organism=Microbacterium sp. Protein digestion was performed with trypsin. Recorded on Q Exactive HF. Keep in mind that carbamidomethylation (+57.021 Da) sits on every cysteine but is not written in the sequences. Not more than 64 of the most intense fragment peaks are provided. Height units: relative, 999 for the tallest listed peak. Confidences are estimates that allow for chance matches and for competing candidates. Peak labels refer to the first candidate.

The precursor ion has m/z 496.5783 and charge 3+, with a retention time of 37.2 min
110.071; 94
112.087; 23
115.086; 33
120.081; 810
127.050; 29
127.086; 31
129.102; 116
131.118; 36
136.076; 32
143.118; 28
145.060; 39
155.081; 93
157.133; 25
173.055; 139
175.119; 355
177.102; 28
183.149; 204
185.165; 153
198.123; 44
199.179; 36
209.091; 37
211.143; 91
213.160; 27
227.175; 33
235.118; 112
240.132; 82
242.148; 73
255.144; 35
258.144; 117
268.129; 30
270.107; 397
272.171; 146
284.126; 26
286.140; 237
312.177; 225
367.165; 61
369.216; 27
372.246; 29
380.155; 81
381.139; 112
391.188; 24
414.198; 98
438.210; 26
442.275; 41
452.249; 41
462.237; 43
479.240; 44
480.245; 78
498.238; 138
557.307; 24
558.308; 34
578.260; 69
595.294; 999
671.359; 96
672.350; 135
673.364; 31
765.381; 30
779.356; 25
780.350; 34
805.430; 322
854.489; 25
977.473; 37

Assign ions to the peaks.
110.071 H immonium | 112.087 R-NH3 immonium | 127.086 internal PG-CO | 145.060 a(2) | 155.081 internal PG | 173.055 b(2) | 175.119 y(1) | 183.149 internal PL-CO | 211.143 internal PL | 242.148 internal LQ | 258.144 a(3) | 268.129 b(3)-H2O | 270.107 internal PGD | 284.126 internal PGE | 286.140 b(3) | 312.177 y(2) | 414.198 b(4) | 480.245 internal PGDPL | 498.238 y(4) | 595.294 y(5) | 780.350 b(8) | 805.430 y(7) | 977.473 y(9)

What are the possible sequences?
1) DGLQPGDPLPGEHR (0.99)

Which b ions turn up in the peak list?
b2, b3, b4 and b8.